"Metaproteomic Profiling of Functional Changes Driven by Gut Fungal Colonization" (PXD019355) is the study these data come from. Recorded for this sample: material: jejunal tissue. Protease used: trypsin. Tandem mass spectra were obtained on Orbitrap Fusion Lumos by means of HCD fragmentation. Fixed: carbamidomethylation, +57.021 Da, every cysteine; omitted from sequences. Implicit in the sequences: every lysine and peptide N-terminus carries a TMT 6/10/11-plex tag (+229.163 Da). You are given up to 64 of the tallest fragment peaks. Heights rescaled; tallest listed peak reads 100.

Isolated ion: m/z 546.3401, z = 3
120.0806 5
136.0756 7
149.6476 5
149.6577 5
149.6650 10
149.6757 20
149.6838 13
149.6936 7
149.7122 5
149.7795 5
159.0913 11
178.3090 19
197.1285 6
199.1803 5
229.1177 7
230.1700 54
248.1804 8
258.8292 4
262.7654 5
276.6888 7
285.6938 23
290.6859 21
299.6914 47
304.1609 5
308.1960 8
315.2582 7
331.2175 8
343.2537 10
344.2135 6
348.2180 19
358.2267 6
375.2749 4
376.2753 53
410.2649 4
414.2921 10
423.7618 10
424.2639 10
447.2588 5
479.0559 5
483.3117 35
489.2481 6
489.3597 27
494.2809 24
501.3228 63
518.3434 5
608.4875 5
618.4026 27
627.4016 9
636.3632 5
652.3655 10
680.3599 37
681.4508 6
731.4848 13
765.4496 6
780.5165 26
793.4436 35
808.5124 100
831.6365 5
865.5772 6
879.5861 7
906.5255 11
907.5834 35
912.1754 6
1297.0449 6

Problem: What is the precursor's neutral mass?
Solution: 1635.998 Da, i.e. (m/z − 1.00728) × 3.

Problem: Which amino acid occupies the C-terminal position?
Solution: The residue is lysine (K).

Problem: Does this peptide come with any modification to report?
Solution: No, nothing to report.

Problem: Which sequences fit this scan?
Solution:
1) TYWIIIELK | 0.99

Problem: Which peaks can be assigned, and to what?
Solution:
intact tag 230.1700
y1 376.2753
b3 680.3599
b4 793.4436
y2 489.3597
y3 618.4026
b2 494.2809
y4 731.4848
imm(W) 159.0913
b5 906.5255
a3 652.3655
b1 331.2175
imm(Y) 136.0756
a4 765.4496

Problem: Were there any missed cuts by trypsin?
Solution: None present.